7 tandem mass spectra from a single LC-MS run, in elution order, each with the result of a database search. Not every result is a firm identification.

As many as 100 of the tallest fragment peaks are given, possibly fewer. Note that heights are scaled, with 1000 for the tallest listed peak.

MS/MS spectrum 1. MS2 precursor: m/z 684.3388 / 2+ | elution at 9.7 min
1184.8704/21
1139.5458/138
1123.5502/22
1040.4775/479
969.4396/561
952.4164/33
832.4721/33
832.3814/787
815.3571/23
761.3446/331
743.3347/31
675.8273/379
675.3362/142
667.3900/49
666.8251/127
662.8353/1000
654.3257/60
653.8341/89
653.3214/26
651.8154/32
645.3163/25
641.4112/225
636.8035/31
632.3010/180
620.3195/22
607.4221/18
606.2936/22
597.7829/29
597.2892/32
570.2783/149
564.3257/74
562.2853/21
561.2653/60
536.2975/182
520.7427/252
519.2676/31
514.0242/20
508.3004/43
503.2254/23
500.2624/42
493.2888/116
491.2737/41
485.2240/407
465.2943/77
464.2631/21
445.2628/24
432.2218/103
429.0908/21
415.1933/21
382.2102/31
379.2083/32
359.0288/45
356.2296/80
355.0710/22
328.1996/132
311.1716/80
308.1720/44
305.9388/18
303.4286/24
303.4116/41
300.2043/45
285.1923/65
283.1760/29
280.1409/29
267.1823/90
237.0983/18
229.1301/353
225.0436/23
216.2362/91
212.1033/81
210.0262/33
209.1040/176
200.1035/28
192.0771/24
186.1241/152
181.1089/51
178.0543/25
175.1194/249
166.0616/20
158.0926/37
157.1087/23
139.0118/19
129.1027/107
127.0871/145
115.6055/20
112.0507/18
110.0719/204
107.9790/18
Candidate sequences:
1) GK[+43.0058]VAHAEAEQER [moderate, 80%]
2) [+43.0058]-GKVAHAEAEQER [very low, 10%]
Localization is not certain.
Fragment assignments for the first candidate: y7 (832.38), y8 (969.44), y9 (1040.48), y8^2+ (485.22), precursor-NH3^2+ (675.83), b2 (229.13), y6 (761.34), y9^2+ (520.74), y1 (175.12), imm H (110.07), b5 (536.30), y5 (632.30), int. AH (209.10), y10^2+ (570.28), precursor-H2O^2+ (675.34), y10 (1139.55), b3 (328.20), y3 (432.22), b2-NH3 (212.10), b3-NH3 (311.17), y4 (561.27), int. AH-CO (181.11), a3 (300.20), int. VAH (308.17), a5 (508.30), y1-NH3 (158.09), y8-NH3 (952.42), int. VAHA (379.21), b4-NH3 (382.21), y6-H2O (743.33), b5-NH3 (519.27), int. AHA (280.14), y7-NH3 (815.36), y1-H2O (157.11), y3-NH3 (415.19)

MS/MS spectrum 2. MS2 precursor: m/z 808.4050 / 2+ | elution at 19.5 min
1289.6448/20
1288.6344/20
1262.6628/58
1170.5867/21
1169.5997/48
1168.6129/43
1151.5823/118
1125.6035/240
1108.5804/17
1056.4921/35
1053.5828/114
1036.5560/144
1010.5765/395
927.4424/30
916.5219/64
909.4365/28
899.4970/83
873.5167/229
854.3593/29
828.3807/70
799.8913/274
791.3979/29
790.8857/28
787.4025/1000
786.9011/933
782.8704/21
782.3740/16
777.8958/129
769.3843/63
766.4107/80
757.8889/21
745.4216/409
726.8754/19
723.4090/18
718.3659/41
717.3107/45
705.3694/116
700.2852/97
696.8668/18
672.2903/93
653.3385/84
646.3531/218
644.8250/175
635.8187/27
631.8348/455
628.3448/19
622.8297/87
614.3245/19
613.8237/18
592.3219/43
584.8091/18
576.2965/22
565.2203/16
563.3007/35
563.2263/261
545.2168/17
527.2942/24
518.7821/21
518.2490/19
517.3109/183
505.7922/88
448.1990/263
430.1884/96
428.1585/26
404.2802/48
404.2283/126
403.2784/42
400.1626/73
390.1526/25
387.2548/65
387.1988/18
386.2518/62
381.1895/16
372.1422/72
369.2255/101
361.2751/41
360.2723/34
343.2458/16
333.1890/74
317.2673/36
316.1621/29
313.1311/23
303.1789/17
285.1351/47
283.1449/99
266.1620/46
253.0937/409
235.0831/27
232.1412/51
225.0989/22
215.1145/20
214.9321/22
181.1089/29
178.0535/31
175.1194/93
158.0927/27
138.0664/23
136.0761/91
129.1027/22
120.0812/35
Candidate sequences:
1) YFHDHK[+43.0058]VEIATGR [high, 90%]
Elemental formula: C72H106N22O21
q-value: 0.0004
Fragment assignments: y7 (745.42), precursor-NH3^2+ (799.89), b3 (448.20), b4 (563.23), y6 (646.35), y5 (517.31), y11-NH3^2+ (644.83), y9-NH3 (1036.56), y4 (404.23), y10-NH3 (1151.58), y9 (1053.58), a2 (283.14), b5 (700.29), b3-H2O (430.19), a5 (672.29), y1 (175.12), imm Y (136.08), y11^2+ (653.34), y8-NH3 (899.50), y3 (333.19), int. FHD (400.16), y8 (916.52), y2 (232.14), y10 (1168.61), y12-NH3^2+ (718.37), imm F (120.08), b6-NH3 (854.36), y3-NH3 (316.16), y1-NH3 (158.09), int. HDH (390.15), y9^2+ (527.29), y10-NH3^2+ (576.30), y9-NH3^2+ (518.78), y2-NH3 (215.11), y11-NH3 13C (1289.64), y11-NH3 (1288.63), y12^2+ (726.88), y6-H2O (628.34), y4-NH3 (387.20), y10^2+ (584.81), b4-H2O (545.22)

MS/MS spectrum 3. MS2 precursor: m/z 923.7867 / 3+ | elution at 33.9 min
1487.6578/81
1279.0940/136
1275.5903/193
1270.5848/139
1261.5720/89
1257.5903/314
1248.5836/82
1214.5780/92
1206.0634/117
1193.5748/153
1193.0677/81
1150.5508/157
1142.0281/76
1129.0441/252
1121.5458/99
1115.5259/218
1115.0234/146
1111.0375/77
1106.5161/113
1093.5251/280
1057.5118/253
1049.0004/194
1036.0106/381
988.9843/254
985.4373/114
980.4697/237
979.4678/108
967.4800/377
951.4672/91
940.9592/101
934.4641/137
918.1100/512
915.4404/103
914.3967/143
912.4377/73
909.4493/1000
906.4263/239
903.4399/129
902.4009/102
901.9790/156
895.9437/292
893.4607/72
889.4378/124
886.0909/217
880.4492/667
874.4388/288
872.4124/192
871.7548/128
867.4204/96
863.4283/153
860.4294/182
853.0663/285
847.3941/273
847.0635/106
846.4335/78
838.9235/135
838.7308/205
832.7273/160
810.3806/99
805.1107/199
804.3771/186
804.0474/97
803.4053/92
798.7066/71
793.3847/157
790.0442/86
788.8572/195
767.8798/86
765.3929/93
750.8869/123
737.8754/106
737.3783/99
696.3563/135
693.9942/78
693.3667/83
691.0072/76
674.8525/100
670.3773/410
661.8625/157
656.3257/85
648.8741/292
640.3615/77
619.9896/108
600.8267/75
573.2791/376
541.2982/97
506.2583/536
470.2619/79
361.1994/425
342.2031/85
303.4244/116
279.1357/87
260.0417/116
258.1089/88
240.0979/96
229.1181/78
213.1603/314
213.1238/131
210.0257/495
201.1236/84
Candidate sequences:
1) IVEQADHWAAAADRAQFPK[+43.0058]DTTER [high, 85%]
2) anything else [very low, 15%]
Elemental formula: C119H181N37O40
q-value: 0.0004
Fragment assignments: y4 (506.26), precursor-NH3^3+ (918.11), b2 (213.16), y16^2+ (895.94), y22^3+ (853.07), y17^2+ (988.98), y18^2+ (1057.51), b18-H2O^2+ (980.47), y19^2+ 13C (1115.53), y23^3+ (886.09), y18-NH3^2+ (1049.00), y7-NH3 (872.41), y15^2+ (860.43), y20^2+ (1150.55), b7 (793.38), y19^2+ (1115.02), y22-NH3^2+ (1270.58), y22^2+ (1279.09), y11^2+ (696.36), y7 (889.44), y21-NH3^2+ (1206.06), y19-NH3^2+ (1106.52), b8 (979.47), b17^2+ (940.96), b10 (1121.55), b5 (541.30), b16^2+ (867.42), a7 (765.39), y21^2+ (1214.58), a8 (951.47), int. AAD (258.11), b14^2+ (767.88), b3 (342.20), b6 (656.33), b4 (470.26), y20-NH3^2+ (1142.03)

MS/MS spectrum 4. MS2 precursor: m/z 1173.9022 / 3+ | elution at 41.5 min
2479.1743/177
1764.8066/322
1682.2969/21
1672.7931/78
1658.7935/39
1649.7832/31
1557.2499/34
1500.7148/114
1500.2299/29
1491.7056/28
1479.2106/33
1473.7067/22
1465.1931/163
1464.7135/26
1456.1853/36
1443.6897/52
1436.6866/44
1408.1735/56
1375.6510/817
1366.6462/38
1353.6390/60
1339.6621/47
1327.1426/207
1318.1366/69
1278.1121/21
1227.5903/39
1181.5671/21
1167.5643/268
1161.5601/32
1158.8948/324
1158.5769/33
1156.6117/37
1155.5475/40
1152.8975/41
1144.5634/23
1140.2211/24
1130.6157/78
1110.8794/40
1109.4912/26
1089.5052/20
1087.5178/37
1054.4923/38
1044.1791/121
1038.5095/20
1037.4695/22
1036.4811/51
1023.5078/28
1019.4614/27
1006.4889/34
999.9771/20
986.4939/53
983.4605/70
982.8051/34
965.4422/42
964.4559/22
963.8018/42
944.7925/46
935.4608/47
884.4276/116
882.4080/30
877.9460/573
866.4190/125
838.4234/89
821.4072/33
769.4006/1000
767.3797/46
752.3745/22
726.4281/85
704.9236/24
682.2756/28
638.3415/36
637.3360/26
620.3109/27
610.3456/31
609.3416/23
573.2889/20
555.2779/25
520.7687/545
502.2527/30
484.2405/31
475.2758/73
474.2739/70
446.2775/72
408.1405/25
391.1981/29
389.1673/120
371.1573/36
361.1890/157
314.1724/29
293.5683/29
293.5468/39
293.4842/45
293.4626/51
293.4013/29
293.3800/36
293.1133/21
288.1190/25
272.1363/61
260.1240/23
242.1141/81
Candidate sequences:
1) TSAELAGGPYTGTGTREDLGQTVTDRN[+0.9840]GNYIFR picked at isotope +1 [high, 90%]
Elemental formula: C149H232N44O55
Fragment assignments: y6 (769.40), b27^2+ (1375.65), y15^2+ (877.95), y8^2+ (520.77), b18 (1764.81), precursor-H2O^3+ (1167.56), b25 (2479.17), y27-NH3^2+ (1465.19), b4 (389.17), y7 (884.43), y28-NH3^2+ (1500.71), b3-H2O (242.11), b32^2+ (1672.79), b26^2+ (1318.14), int. DR (272.14), y25-NH3^2+ (1408.17), y16^2+ (935.46), y26-NH3^2+ (1436.69), y31^3+ (1110.88), y9 (1155.55), y22-NH3^2+ (1227.59), b27-H2O^2+ (1366.65), b12-H2O (1087.52), b4-H2O (371.16), y29-NH3^2+ (1557.25), y14^2+ (821.41), b17 (1649.78), b5-H2O (484.24), b5 (502.25), int. NYI (391.20), y28-H2O^2+ (1500.23), int. AEL (314.17), y8-NH3 (1023.51), y27-H2O^2+ (1464.71), int. SAE (288.12), b6-H2O (555.28), b3 (260.12), y27^2+ (1473.71), y6-NH3 (752.37), y23-NH3^2+ (1278.11), y17^2+ (999.98), b6 (573.29)

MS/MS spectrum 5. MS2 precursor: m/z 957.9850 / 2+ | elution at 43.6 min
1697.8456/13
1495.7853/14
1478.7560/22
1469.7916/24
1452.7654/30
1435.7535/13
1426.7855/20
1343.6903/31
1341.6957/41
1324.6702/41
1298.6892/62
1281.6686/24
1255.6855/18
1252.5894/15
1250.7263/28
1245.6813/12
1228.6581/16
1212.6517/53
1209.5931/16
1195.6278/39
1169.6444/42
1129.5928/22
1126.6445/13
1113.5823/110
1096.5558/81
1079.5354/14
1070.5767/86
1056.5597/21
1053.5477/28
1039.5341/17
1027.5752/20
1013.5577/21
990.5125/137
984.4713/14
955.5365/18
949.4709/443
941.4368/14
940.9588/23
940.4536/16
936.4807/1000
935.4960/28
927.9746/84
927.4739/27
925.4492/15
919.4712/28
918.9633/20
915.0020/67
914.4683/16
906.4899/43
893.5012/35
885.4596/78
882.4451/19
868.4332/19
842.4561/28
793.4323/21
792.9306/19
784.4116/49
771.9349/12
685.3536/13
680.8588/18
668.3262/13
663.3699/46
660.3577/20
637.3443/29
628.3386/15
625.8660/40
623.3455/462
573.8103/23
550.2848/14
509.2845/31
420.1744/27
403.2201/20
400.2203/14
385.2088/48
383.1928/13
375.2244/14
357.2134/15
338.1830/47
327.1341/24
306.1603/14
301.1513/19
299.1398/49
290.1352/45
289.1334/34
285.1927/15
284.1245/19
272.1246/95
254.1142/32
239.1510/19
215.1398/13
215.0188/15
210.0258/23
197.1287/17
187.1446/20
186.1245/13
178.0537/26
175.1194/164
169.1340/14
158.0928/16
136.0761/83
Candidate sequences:
1) YYGK[+43.0058]DVRPTEILMMR [low, 60%]
2) [+43.0058]-YYGKDVRPTEILMMR [very low, 30%]
3) anything else [very low, 10%]
Localization is not certain.
Fragment assignments for the first candidate: y10^2+ (623.35), precursor-NH3^2+ (949.47), y1 (175.12), y8 (990.51), imm Y (136.08), a2 (299.14), y5 (663.37), y2-NH3 (289.13), y11-NH3 (1343.69), y3-NH3 (420.17), b2 (327.13), y9^2+ (573.81), b12 (1478.76), y9-NH3 (1129.59), y11^2+ (680.86), y10-NH3 (1228.66), y1-NH3 (158.09), b10 (1252.59), b7 (925.45), y4 (550.28), y2 (306.16), y10 (1245.68)

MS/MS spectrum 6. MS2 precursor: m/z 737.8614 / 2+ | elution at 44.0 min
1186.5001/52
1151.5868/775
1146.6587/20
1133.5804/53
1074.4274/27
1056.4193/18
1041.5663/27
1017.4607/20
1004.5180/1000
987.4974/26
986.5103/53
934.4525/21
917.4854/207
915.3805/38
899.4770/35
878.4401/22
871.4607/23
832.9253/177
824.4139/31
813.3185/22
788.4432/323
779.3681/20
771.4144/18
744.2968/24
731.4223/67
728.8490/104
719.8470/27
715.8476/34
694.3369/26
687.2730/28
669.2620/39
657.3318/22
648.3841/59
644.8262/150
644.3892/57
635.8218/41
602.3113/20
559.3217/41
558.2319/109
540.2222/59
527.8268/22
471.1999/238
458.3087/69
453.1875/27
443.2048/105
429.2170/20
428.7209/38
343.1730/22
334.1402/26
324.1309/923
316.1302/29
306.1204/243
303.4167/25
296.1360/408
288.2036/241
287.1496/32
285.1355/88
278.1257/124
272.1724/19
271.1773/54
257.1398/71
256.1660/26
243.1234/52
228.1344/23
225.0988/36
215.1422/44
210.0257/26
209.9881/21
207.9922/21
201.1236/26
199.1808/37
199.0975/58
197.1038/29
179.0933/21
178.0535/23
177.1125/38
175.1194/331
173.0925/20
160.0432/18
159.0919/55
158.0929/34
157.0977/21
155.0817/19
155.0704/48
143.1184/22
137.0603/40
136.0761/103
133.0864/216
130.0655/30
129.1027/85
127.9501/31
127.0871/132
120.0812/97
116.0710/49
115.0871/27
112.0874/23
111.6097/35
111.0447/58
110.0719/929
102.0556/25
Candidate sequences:
1) [+27.9949]-ASHFSEGSWGIIR [moderate, 80%]
2) AS[+27.9949]HFSEGSWGIIR [very low, 10%]
Localization is not certain.
Fragment assignments for the first candidate: y9 (1004.52), imm H (110.07), b3 (324.13), y10 (1151.59), a3 (296.14), y1 (175.12), y7 (788.44), b3-H2O (306.12), y2 (288.20), b4 (471.20), y8 (917.49), y11^2+ (644.83), b5 (558.23), a4 (443.20), precursor-H2O^2+ (728.85), imm F (120.08), int. HF (285.14), int. HF-CO (257.14), y4 (458.31), y6 (731.42), b5-H2O (540.22), y5 (644.39), imm W (159.09), y2-NH3 (271.18), y10-H2O (1133.58), y9-H2O (986.51), y11-H2O^2+ (635.82), b6-H2O (669.26), int. SH (225.10), y8-H2O (899.48), y1-NH3 (158.09), int. SH-CO (197.10), b6 (687.27), b4-H2O (453.19), b10 (1074.43), y9-NH3 (987.50), imm E (102.06), b7 (744.30), imm R-NH3 (112.09), b8-H2O (813.32), b10-H2O (1056.42), y7-NH3 (771.41)

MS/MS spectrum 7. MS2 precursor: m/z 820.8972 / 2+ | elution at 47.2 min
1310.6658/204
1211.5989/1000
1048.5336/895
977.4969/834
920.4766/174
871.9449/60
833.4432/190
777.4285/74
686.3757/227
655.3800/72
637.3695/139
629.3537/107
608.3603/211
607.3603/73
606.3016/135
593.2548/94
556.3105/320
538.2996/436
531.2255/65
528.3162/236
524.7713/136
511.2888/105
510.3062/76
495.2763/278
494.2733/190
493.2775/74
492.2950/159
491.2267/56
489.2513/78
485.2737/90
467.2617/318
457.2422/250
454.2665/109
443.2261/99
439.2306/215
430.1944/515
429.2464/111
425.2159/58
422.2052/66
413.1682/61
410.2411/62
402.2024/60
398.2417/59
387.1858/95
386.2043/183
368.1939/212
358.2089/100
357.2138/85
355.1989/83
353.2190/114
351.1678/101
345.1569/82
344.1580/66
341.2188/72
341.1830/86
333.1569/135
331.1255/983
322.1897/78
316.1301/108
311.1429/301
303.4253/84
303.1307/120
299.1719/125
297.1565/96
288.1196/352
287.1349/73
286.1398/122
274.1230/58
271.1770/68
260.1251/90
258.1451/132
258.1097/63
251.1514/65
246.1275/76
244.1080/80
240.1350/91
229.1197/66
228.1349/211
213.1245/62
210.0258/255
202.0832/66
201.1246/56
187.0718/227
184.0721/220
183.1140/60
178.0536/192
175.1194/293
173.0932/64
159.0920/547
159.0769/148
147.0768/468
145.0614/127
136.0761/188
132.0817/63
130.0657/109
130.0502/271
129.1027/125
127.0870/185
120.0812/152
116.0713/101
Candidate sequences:
1) [+43.0058]-TGEVYAGSFGHGIFR [high, 90%]
Elemental formula: C74H105N21O22
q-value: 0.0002
Fragment assignments: y11 (1211.60), b3 (331.13), y10 (1048.53), y9 (977.50), b4 (430.19), y1 (175.12), y6 (686.38), b2-H2O (184.07), y12 (1310.67), y7 (833.44), imm Y (136.08), y8 (920.48), y4 (492.30), imm F (120.08), y10^2+ (524.77), y11^2+ (606.30), b1 (145.06), int. GEV (286.14), a3 (303.13), y5 (629.35), b5 (593.25), y2 (322.19), y9^2+ (489.25), b2 (202.08), a4 (402.20)

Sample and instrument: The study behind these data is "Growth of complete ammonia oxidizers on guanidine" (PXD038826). The biological material was derived from Candidatus Nitrospira inopinata. Proteins were subjected to digestion with trypsin. Data were collected with HCD fragmentation on Q Exactive HF.